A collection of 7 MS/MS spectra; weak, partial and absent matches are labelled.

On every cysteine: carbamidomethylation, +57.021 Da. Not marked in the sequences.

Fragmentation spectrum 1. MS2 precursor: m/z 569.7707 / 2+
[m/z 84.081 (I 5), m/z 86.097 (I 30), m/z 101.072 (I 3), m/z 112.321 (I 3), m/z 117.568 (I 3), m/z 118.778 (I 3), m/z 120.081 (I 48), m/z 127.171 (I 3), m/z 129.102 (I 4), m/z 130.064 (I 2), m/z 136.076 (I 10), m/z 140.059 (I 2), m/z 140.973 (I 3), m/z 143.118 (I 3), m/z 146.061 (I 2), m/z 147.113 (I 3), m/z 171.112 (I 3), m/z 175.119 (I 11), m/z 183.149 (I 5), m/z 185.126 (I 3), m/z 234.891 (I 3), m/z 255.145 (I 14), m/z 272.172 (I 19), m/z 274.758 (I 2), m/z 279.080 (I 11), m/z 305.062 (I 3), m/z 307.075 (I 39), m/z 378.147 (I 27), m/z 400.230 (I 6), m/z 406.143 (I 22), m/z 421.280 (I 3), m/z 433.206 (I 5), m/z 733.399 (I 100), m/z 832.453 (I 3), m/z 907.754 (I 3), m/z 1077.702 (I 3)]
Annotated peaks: nothing assigned
Match: unidentified
Precursor neutral mass: 1137.527 Da

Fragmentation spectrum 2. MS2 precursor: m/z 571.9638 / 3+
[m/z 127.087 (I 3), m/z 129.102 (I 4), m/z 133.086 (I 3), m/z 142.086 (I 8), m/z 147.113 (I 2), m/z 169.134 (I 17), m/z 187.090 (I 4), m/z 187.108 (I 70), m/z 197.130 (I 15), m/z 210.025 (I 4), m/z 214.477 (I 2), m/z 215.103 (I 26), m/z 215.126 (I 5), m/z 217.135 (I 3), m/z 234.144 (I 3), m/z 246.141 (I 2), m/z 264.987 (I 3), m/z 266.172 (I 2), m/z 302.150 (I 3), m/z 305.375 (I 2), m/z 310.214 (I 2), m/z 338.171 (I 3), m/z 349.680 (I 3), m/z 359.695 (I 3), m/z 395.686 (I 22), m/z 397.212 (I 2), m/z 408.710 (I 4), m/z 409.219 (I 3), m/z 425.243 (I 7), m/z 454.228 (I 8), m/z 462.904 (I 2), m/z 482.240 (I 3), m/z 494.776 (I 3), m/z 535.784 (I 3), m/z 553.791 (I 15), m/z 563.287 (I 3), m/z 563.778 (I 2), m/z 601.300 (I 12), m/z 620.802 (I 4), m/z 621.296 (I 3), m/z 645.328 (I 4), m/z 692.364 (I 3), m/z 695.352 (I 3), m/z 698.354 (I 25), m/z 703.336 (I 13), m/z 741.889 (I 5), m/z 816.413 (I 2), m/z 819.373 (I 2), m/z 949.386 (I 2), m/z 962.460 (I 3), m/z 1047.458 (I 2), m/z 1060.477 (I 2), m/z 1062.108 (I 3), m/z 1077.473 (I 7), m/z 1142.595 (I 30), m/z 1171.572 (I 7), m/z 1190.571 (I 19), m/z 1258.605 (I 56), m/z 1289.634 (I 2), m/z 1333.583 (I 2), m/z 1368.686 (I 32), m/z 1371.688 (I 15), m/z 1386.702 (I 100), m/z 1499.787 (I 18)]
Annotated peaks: nothing assigned
Match: none found
Precursor neutral mass: 1712.870 Da

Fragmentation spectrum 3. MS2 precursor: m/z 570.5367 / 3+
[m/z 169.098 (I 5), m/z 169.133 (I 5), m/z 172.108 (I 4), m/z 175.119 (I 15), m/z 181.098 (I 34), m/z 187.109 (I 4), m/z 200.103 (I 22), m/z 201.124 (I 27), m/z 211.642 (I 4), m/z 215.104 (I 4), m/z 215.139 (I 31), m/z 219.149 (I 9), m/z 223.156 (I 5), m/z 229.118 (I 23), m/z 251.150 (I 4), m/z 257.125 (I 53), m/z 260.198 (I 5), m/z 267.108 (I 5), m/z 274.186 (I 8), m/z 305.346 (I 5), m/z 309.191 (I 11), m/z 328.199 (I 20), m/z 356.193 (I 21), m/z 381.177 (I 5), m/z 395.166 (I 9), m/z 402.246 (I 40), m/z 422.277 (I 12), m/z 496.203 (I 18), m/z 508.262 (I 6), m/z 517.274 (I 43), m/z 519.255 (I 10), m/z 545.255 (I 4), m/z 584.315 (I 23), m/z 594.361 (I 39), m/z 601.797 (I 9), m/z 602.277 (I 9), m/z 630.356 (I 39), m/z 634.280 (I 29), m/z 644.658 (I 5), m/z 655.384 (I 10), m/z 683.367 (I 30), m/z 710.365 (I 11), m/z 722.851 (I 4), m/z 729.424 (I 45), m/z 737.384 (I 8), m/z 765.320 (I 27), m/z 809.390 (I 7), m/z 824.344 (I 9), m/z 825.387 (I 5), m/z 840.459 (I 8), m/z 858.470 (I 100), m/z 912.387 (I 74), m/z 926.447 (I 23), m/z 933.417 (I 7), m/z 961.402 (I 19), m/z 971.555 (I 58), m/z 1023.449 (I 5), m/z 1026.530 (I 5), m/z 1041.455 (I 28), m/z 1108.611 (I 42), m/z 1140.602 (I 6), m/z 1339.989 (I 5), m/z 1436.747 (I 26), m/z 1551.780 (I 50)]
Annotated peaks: nothing assigned
Match: no reliable match
Precursor neutral mass: 1708.588 Da

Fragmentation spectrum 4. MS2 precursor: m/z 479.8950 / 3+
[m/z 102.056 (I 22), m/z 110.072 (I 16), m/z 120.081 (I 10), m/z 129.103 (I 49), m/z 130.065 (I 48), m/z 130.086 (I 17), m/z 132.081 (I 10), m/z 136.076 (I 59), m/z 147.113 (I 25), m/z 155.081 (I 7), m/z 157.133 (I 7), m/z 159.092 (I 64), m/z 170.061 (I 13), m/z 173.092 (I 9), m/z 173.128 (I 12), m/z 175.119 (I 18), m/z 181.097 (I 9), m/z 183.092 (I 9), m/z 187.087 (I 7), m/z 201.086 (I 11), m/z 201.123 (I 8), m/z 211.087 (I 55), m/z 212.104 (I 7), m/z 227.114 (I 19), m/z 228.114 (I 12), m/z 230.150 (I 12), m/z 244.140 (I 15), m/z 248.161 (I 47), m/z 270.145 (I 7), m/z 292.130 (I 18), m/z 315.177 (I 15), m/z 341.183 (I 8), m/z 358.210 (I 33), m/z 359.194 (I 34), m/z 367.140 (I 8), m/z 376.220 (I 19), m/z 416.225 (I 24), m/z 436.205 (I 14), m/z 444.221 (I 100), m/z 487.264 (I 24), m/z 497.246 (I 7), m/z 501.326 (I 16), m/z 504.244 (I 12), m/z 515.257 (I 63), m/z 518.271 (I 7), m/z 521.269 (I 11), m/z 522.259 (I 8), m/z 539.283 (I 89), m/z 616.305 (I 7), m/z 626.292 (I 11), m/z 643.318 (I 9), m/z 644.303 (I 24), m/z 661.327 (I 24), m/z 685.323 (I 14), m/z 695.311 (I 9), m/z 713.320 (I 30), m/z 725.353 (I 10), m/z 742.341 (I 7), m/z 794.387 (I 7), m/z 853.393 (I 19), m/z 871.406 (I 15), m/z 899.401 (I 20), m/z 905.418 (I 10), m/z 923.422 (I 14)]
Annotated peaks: nothing assigned
Match: no confident match
Precursor neutral mass: 1436.663 Da

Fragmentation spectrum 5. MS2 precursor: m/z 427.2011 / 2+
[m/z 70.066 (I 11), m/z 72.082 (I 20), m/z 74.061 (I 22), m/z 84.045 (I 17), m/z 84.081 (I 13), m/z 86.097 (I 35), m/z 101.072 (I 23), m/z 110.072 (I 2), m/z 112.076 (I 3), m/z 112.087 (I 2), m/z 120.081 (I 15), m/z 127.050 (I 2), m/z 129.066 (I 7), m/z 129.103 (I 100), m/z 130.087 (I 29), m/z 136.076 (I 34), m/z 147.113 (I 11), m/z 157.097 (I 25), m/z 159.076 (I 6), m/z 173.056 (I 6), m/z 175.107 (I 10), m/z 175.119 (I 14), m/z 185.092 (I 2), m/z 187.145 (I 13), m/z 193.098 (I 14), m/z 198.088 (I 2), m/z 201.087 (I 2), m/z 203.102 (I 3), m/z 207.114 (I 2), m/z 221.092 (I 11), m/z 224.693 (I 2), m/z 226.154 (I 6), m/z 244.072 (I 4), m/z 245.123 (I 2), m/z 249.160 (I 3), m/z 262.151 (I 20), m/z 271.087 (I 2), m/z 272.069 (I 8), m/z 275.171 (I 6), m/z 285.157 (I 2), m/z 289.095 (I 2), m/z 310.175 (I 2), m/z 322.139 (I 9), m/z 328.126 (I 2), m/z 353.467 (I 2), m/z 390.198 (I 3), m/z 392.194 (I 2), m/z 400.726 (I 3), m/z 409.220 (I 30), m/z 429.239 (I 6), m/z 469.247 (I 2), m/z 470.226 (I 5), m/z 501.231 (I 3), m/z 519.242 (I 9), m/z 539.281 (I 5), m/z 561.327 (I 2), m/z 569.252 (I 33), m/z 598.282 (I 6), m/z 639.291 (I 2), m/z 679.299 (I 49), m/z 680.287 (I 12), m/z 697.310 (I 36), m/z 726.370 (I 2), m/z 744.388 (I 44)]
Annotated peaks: nothing assigned
Match: unassigned
Precursor neutral mass: 852.388 Da

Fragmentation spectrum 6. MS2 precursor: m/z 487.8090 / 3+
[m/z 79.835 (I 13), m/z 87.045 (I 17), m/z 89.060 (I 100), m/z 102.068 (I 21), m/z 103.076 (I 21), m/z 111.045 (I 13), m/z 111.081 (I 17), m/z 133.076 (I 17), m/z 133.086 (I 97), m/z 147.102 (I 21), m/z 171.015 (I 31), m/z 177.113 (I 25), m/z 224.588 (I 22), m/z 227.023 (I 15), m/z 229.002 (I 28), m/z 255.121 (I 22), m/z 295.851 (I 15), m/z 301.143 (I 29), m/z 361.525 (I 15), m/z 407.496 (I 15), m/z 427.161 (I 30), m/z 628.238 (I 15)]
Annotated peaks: nothing assigned
Match: unknown
Precursor neutral mass: 1460.405 Da

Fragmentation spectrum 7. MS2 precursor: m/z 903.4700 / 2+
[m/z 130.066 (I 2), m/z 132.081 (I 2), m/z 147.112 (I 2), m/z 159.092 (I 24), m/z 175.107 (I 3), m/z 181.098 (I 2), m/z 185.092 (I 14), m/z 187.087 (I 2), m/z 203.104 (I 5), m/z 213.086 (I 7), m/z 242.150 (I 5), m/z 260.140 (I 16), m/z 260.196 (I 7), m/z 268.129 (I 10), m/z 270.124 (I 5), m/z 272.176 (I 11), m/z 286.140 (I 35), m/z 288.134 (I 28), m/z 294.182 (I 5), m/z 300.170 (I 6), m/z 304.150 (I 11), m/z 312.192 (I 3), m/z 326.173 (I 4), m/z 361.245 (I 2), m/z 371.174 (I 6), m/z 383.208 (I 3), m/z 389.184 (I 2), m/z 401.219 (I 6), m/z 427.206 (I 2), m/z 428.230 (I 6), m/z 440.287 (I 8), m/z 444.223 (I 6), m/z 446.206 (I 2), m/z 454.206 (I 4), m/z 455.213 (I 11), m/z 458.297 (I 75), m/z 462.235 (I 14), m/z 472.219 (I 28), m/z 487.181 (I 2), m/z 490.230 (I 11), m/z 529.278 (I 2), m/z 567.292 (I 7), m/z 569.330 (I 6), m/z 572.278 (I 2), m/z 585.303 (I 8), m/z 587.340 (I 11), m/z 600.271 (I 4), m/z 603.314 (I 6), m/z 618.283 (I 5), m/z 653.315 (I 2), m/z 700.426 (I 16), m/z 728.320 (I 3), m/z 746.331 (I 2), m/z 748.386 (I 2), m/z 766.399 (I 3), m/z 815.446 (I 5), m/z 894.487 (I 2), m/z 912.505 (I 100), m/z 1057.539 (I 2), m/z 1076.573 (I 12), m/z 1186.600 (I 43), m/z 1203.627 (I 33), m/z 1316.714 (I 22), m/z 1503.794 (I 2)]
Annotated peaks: nothing assigned
Match: unidentified
Precursor neutral mass: 1804.925 Da

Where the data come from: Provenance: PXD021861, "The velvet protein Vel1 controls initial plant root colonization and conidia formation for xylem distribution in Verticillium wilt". The sample was sourced from Verticillium dahliae JR2. The study characterises the four velvet proteins of the plant-pathogenic fungus Verticillium dahliae (Vel1, Vel2, Vel3, Vos1) in development, secondary metabolism and tomato infection. For the proteomics part, GFP-tagged velvet proteins were affinity-purified from vegetative mycelium with GFP-Trap beads and compared with free GFP and wild-type controls to find interaction partners. The enzyme used for digestion was trypsin. Acquisition was done on Q Exactive HF. Fragment peaks have been charge-reduced to 1+ wherever their charge could be determined.